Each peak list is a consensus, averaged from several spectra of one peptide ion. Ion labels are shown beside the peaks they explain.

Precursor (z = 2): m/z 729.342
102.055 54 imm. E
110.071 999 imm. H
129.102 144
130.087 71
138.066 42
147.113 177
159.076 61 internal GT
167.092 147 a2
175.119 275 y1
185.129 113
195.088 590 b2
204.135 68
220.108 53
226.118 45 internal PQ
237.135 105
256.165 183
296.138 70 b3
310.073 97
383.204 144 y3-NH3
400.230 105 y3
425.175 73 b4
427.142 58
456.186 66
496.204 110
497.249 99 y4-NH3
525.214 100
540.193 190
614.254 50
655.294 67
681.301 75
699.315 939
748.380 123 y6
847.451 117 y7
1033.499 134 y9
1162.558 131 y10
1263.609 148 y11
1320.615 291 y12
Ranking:
1. HGTEGEVYANPQR, very strong
PTMs: none
Elemental formula: C61H92N20O22
Matched intensity: 57%
Cleavages seen: 8 of 12
From protein: Uncharacterized protein YbiB (ybiB, P30177)
Location: 226-238
Taxon: Escherichia coli
Order not fixed by the main ion series: G5-E6, Y8-N10, P11-Q12

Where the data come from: The sample comes from Escherichia coli. The peptide ions were fragmented by HCD.